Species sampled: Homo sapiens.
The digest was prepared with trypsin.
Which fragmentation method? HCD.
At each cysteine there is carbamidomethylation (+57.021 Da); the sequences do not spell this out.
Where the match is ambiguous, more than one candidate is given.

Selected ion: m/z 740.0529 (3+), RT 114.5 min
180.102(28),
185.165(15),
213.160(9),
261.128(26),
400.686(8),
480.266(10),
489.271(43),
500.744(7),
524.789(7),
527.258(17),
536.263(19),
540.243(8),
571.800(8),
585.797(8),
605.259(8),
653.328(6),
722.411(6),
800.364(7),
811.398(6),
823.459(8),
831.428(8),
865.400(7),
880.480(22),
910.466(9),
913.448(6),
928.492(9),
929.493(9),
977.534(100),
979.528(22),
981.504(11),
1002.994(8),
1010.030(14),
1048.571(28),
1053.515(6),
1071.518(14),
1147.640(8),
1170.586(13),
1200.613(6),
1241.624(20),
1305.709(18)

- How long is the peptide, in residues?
  Peptide length = 21 residues.

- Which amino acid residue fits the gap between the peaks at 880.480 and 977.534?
  The residue matching the gap of 97.054 is proline (P), residue mass 97.053.

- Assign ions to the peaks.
  b2 (261.128), b7++ (400.686), y9-H2O++ (480.266), y9++ (489.271), b9++ (500.744), y10++ (524.789), b10-H2O++ (527.258), b10++ (536.263), b11++ (585.797), int. PGTFSD (605.259), y6 (722.411), b7 (800.364), y7 (823.459), y8 (880.480), b8 (913.448), y9 (977.534), y10 (1048.571), b10-H2O (1053.515), b10 (1071.518), y11 (1147.640), b11 (1170.586), b12 (1241.624), y13 (1305.709)

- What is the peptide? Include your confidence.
  * LM[Oxidation]ISDSHISAVAPGTFSDLIK | 99%